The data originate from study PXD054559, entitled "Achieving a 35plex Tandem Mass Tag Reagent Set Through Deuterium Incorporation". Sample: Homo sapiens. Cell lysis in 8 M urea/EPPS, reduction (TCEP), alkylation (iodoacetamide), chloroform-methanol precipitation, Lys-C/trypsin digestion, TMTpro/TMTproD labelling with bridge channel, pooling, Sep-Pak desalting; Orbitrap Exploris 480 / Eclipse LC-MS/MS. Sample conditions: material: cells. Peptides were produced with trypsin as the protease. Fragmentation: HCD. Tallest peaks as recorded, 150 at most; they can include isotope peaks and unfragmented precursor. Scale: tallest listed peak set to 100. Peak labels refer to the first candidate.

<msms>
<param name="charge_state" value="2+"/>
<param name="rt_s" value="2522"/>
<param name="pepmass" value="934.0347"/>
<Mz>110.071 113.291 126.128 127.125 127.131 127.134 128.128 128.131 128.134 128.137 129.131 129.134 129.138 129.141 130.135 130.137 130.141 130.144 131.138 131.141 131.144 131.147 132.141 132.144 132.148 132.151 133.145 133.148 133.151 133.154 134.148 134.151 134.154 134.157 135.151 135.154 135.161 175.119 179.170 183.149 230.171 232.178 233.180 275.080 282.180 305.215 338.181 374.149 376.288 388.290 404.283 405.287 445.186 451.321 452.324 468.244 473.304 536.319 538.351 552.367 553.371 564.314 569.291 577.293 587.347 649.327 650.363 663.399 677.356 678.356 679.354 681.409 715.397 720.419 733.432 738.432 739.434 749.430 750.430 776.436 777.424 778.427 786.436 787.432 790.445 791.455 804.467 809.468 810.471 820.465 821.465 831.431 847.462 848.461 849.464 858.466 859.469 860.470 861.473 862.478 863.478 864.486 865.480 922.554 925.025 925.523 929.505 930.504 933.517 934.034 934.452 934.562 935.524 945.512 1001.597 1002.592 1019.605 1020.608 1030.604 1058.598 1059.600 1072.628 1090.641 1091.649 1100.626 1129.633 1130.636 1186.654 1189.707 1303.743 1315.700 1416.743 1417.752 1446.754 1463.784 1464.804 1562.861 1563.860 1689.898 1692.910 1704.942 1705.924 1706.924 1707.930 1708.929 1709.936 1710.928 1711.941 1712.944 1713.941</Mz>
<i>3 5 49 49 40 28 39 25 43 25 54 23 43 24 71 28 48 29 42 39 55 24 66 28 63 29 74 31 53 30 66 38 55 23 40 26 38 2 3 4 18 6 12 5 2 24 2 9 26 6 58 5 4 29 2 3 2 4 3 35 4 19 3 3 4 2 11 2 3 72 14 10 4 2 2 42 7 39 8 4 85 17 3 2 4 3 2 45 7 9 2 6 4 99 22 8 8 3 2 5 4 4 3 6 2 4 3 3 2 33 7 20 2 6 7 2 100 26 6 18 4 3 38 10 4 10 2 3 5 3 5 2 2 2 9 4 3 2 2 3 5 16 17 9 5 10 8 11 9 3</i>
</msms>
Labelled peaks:
- 126.128: tag reporter
- 127.125: tag reporter
- 127.131: tag reporter
- 127.134: tag reporter
- 128.128: tag reporter
- 128.131: tag reporter
- 128.134: tag reporter
- 128.137: tag reporter
- 129.131: tag reporter
- 129.134: tag reporter
- 129.138: tag reporter
- 129.141: tag reporter
- 130.135: tag reporter
- 130.137: tag reporter
- 130.141: tag reporter
- 130.144: tag reporter
- 131.138: tag reporter
- 131.141: tag reporter
- 131.144: tag reporter
- 131.147: tag reporter
- 132.141: tag reporter
- 132.144: tag reporter
- 132.148: tag reporter
- 132.151: tag reporter
- 133.145: tag reporter
- 133.148: tag reporter
- 133.151: tag reporter
- 133.154: tag reporter
- 134.148: tag reporter
- 134.151: tag reporter
- 134.154: tag reporter
- 134.157: tag reporter
- 135.151: tag reporter
- 135.154: tag reporter
- 135.161: tag reporter
- 275.080: internal-C[Carbamidomethyl]N
- 282.180: internal-API
- 305.215: whole tag
- 374.149: internal-C[Carbamidomethyl]NV
- 376.288: a1
- 404.283: b1
- 405.287: b1 13C
- 445.186: internal-C[Carbamidomethyl]NVA
- 451.321: y1
- 452.324: y1 13C
- 468.244: internal-PIAGE
- 536.319: a2
- 552.367: y2
- 553.371: y2 13C
- 564.314: b2
- 569.291: internal-PIAGET
- 650.363: a3
- 663.399: y3-H2O
- 678.356: b3
- 679.354: b3 13C
- 681.409: y3
- 720.419: y4-H2O
- 738.432: y4
- 739.434: y4 13C
- 749.430: a4
- 750.430: a4 13C
- 777.424: b4
- 778.427: b4 13C
- 809.468: y5
- 810.471: y5 13C
- 820.465: a5
- 821.465: a5 13C
- 831.431: b5-NH3
- 848.461: b5
- 849.464: b5 13C
- 922.554: y6
- 925.025: parent-H2O^2
- 925.523: parent-NH3^2
- 934.034: parent^2
- 945.512: b6
- 1001.597: y7-H2O
- 1002.592: y7-H2O 13C
- 1019.605: y7
- 1020.608: y7 13C
- 1030.604: a7
- 1058.598: b7
- 1059.600: b7 13C
- 1072.628: y8-H2O
- 1090.641: y8
- 1091.649: y8 13C
- 1129.633: b8
- 1130.636: b8 13C
- 1186.654: b9
- 1189.707: y9
- 1303.743: y10
- 1315.700: b10
- 1416.743: b11
- 1417.752: b11 13C
- 1446.754: y11-NH3
- 1463.784: y11
Leading candidate: [TMTpro]-VC[Carbamidomethyl]NVAPIAGETK[TMTpro] [99%]
Modified residues: a TMTpro tag on the N-terminus, carbamidomethylation on C2 and a TMTpro tag on K12
Chemical formula: C69[13C]14H141N17[15N]4O24S
Calculated mass: 1866.0530 Da
Mass error: +1.0 ppm
Bonds covered: 11 of 11
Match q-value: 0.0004
Source protein: Nucleolar GTP-binding protein 2 (GNL2, Q13823)